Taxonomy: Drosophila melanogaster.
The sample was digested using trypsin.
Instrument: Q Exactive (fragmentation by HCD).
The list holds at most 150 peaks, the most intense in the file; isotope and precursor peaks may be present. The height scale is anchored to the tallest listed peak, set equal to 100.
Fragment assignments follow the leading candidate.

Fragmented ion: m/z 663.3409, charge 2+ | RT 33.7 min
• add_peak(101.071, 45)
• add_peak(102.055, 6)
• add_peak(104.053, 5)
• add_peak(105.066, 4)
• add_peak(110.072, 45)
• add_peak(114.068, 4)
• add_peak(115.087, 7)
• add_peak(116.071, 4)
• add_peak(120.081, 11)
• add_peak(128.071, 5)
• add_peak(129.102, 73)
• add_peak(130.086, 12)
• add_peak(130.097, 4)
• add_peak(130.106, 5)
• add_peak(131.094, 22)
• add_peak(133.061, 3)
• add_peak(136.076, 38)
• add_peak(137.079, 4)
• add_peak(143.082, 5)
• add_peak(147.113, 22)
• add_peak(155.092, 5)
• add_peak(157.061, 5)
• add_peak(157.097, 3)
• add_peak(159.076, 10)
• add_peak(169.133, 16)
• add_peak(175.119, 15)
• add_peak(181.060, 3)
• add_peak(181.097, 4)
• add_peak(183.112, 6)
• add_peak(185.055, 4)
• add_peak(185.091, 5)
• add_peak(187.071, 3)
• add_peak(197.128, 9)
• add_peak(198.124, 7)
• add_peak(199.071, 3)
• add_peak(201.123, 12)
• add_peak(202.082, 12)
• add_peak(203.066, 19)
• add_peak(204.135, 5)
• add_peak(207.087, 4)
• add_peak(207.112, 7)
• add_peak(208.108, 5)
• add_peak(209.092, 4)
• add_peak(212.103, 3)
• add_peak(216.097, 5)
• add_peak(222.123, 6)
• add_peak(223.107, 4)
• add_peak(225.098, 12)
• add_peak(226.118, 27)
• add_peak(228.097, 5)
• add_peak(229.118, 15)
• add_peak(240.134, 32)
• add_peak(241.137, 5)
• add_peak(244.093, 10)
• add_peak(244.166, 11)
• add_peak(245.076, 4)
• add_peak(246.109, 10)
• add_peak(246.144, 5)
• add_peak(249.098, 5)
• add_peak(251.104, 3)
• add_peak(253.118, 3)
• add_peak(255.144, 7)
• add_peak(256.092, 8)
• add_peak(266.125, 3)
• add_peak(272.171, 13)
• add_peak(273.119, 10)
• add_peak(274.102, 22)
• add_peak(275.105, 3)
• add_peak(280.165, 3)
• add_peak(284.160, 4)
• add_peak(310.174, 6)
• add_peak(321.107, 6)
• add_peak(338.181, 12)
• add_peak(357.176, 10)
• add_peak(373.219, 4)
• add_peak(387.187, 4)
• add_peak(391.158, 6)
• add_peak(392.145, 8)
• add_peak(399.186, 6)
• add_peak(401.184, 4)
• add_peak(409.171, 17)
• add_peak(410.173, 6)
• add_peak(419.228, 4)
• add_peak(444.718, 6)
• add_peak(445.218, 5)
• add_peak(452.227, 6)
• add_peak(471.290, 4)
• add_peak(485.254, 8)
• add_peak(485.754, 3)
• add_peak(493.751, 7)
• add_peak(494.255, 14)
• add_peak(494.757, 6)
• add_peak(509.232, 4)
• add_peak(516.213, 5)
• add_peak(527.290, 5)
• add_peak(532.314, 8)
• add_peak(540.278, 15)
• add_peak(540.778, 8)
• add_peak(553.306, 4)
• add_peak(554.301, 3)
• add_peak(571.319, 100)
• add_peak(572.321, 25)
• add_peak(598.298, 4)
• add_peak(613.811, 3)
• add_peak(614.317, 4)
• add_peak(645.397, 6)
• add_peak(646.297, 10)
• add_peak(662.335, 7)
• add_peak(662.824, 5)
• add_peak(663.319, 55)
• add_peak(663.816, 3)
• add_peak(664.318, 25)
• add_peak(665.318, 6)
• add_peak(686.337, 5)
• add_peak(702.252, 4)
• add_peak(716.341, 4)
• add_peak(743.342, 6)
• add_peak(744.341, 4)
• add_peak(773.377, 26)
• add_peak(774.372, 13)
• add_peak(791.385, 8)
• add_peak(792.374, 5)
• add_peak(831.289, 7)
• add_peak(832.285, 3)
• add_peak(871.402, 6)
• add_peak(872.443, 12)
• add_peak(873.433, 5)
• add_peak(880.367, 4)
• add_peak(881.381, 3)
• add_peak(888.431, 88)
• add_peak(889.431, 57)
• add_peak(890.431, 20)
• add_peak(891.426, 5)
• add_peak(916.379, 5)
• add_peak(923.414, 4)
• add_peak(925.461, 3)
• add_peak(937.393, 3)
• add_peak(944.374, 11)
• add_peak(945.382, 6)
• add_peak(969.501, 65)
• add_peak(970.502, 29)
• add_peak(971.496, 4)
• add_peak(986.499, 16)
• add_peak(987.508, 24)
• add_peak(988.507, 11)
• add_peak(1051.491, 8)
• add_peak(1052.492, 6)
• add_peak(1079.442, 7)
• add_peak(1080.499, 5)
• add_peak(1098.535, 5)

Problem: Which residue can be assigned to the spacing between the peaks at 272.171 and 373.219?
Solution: Peak-to-peak difference 101.048; matches threonine (T), residue mass 101.048.

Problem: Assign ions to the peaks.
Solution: 175.119: y1, 272.171: y2, 373.219: y3, 571.319: y5, 773.377: y7, 872.443: y8, 969.501: y9, 485.254: y9++, 229.118: b2, 357.176: b3, 255.144: y2-NH3, 540.278: y10-H2O++, 201.123: a2, 284.160: internal PVS, 399.186: internal PVSD, 101.071: imm. Q, 485.754: y9++ iso1, 540.778: y10-H2O++ iso1, 572.321: y5 iso1, 970.502: y9 iso1

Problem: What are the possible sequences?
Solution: LDQPVSDPTTPR (high, 99%)

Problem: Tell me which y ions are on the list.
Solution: y1, y2, y3, y5, y7, y8 and y9.

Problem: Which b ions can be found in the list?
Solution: b2 and b3.

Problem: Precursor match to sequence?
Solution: Calc. m/z 663.3384, error +3.7 ppm.

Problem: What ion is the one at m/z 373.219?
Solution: The ion y3 gives the peak at m/z 373.219; it corresponds to the last 3 residues (TPR), charge 1+.